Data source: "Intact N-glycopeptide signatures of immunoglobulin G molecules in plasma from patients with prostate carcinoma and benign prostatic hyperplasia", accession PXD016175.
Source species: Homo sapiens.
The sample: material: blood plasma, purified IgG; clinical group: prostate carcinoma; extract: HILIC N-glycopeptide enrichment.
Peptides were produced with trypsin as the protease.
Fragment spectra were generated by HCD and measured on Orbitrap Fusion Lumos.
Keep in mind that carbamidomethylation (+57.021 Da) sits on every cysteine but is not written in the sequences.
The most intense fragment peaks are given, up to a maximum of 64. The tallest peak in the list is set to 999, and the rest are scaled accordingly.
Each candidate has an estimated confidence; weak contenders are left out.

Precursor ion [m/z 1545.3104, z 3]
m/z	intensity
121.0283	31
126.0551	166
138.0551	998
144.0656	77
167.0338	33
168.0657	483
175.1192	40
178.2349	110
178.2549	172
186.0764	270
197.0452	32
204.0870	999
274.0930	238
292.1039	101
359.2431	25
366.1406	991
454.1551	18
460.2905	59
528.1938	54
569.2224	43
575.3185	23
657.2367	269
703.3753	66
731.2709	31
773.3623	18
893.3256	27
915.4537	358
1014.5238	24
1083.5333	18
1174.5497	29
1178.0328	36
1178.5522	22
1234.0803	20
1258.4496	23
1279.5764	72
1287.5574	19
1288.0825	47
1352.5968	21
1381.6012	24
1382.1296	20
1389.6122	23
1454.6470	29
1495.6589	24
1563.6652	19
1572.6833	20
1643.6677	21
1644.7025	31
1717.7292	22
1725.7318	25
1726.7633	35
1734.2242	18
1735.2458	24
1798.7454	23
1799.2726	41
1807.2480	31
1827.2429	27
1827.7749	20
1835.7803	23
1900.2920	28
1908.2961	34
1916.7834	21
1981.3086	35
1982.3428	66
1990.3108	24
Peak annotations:
175.1192 y1 +R
359.2431 y3 +AI
460.2905 y4 +T
575.3185 y5 +D
703.3753 y6 +Q
915.4537 y8 +PD
1014.5238 y9 +V
1174.5497 y10 +C
1495.6589 y13 +SSM[Oxidation]
138.0551 oxonium HexNAc fragment
144.0656 oxonium HexNAc fragment
168.0657 oxonium HexNAc-2H2O
186.0764 oxonium HexNAc-H2O
204.0870 oxonium HexNAc
274.0930 oxonium NeuAc-H2O
292.1039 oxonium NeuAc
366.1406 oxonium HexHexNAc
528.1938 oxonium Hex2HexNAc
657.2367 oxonium HexHexNAcNeuAc
1178.0328 Y0 2+
1279.5764 Y1 2+
Best hit: GLTFQQNASSM[Oxidation]CVPDQDTAIR with an N-glycan of about 2279 Da, composition not settled [0.90]